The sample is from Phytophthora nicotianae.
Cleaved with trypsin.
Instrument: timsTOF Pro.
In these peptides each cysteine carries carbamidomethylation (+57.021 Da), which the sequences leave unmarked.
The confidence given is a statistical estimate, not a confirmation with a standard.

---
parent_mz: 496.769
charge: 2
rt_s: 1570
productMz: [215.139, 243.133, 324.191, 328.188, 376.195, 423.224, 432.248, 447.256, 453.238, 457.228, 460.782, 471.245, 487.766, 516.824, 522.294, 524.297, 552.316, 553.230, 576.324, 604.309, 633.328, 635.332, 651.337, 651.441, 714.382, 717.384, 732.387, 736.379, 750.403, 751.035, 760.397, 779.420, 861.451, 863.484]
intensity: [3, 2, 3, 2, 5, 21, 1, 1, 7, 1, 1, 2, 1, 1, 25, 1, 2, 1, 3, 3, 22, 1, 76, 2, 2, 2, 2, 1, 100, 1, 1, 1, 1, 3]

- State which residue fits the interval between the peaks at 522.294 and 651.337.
  The separation is 129.043, consistent with glutamate (E) at residue mass 129.043.

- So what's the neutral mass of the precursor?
  That works out to 991.523 Da: (m/z − 1.00728) × 2.

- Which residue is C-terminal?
  Lysine, symbol K.

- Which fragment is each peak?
  215.139 -> a2, 243.133 -> b2, 324.191 -> b3-H2O, 328.188 -> VEV internal, 423.224 -> y3, 432.248 -> y7++, 453.238 -> b4-H2O, 471.245 -> b4, 487.766 -> prec-H2O++, 522.294 -> y4, 633.328 -> y5-H2O, 651.337 -> y5, 717.384 -> b6, 732.387 -> y6-H2O, 750.403 -> y6, 863.484 -> y7

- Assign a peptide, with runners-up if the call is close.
    ELVEVFEK (high)

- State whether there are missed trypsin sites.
  The peptide contains none.

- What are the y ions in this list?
  y3, y4, y5, y6 and y7.

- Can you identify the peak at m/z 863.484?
  m/z 863.484 is due to y7, that is, the last 7 residues (LVEVFEK), charge 1+.

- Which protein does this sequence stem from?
  Clathrin heavy chain (L915_08423, W2GVQ7), residues 704 to 711; it is shared, with other genes numbering 1.